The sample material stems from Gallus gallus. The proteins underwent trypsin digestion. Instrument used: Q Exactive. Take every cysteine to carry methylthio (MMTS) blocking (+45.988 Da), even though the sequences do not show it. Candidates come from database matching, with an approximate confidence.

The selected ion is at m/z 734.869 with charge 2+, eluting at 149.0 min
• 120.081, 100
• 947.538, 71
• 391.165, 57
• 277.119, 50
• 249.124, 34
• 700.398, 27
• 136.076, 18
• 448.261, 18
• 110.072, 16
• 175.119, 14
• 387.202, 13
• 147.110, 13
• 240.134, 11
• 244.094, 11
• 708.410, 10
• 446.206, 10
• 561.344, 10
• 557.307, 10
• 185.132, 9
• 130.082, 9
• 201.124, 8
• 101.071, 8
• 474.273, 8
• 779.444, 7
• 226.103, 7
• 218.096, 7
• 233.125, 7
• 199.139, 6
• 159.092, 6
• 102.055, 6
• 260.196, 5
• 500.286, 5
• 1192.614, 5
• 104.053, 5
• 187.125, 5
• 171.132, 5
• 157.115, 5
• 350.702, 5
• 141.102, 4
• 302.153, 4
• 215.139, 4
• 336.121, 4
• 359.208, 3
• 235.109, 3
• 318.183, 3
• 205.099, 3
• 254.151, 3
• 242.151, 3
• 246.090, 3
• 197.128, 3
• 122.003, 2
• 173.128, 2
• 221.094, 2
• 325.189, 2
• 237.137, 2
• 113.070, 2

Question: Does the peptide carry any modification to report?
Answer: None to report.

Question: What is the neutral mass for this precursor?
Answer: A neutral mass of 1467.723 Da follows from (m/z − 1.00728) × 2.

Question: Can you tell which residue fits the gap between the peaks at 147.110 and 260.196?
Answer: Delta = 113.086; match: leucine or isoleucine (L/I) (residue mass 113.084).

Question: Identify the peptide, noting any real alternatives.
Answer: FENMPAAFIGMLK - confident

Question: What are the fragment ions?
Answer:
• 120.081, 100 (Imm-F)
• 947.538, 71 (y9)
• 391.165, 57 (b3)
• 277.119, 50 (b2)
• 249.124, 34 (a2)
• 700.398, 27 (n/a)
• 136.076, 18 (n/a)
• 448.261, 18 (y4)
• 110.072, 16 (n/a)
• 175.119, 14 (n/a)
• 387.202, 13 (PAAF internal)
• 147.110, 13 (y1)
• 240.134, 11 (PAA internal)
• 244.094, 11 (EN internal)
• 708.410, 10 (y6)
• 446.206, 10 (n/a)
• 561.344, 10 (y5)
• 557.307, 10 (PAAFIG internal)
• 185.132, 9 (n/a)
• 130.082, 9 (n/a)
• 201.124, 8 (n/a)
• 101.071, 8 (n/a)
• 474.273, 8 (y9^2+)
• 779.444, 7 (y7)
• 226.103, 7 (n/a)
• 218.096, 7 (NM-CO internal)
• 233.125, 7 (n/a)
• 199.139, 6 (n/a)
• 159.092, 6 (n/a)
• 102.055, 6 (Imm-E)
• 260.196, 5 (y2)
• 500.286, 5 (PAAFI internal)
• 1192.614, 5 (y11)
• 104.053, 5 (Imm-M)
• 187.125, 5 (n/a)
• 171.132, 5 (n/a)
• 157.115, 5 (n/a)
• 350.702, 5 (n/a)
• 141.102, 4 (n/a)
• 302.153, 4 (IGM internal)
• 215.139, 4 (n/a)
• 336.121, 4 (n/a)
• 359.208, 3 (n/a)
• 235.109, 3 (n/a)
• 318.183, 3 (FIG internal)
• 205.099, 3 (n/a)
• 254.151, 3 (n/a)
• 242.151, 3 (n/a)
• 246.090, 3 (NM internal)
• 197.128, 3 (n/a)
• 122.003, 2 (n/a)
• 173.128, 2 (n/a)
• 221.094, 2 (n/a)
• 325.189, 2 (n/a)
• 237.137, 2 (n/a)
• 113.070, 2 (n/a)

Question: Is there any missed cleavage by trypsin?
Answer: None present.

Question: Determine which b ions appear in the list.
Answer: b2 and b3.

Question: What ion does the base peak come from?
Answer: It is Imm-F at m/z 120.081: the immonium ion of phenylalanine.

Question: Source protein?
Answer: Prostaglandin reductase 1 (PTGR1, A0A8V0XV85), residues 354 to 366 (not unique: other genes encoding it, 1).